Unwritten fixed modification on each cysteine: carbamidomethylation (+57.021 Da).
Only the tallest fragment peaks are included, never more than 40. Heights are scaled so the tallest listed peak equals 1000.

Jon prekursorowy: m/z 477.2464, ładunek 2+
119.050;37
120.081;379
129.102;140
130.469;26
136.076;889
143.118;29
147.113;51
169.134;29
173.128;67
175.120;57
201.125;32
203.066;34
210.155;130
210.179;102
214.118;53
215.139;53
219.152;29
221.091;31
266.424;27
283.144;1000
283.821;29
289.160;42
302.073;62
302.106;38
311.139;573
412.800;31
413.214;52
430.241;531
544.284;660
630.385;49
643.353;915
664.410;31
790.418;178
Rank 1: YFVNPTGR
Match probability: 0.99
PTMs: none
Calculated monoisotopic mass: 952.4767 Da
Mass error: +1.7 ppm
Intensity explained: 83%
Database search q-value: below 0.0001
Residues the ladder does not order: P5-G7
Peak assignments:
119.050;37 [?]
120.081;379 [immonium F]
129.102;140 [?]
130.469;26 [?]
136.076;889 [immonium Y]
143.118;29 [?]
147.113;51 [?]
169.134;29 [?]
173.128;67 [?]
175.120;57 [y1]
201.125;32 [?]
203.066;34 [?]
210.155;130 [?]
210.179;102 [?]
214.118;53 [internal VN]
215.139;53 [?]
219.152;29 [?]
221.091;31 [?]
266.424;27 [?]
283.144;1000 [a2]
283.821;29 [?]
289.160;42 [?]
302.073;62 [?]
302.106;38 [?]
311.139;573 [b2]
412.800;31 [?]
413.214;52 [y4-NH3]
430.241;531 [y4]
544.284;660 [y5]
630.385;49 [?]
643.353;915 [y6]
664.410;31 [?]
790.418;178 [y7]

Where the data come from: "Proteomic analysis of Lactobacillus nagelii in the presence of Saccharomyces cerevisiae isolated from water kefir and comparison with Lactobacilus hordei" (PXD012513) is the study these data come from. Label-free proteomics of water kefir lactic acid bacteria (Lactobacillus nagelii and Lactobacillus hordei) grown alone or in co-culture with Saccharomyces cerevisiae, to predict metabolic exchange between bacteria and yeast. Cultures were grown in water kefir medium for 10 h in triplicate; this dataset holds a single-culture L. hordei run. Experimental condition: organism: Liquorilactobacillus hordei; strain: TMW 1.1822; material: whole culture cells; treatment: none (single culture); time: 10 hour; medium: water kefir medium. Protein digestion was performed with trypsin. Acquisition: HCD on Q Exactive HF.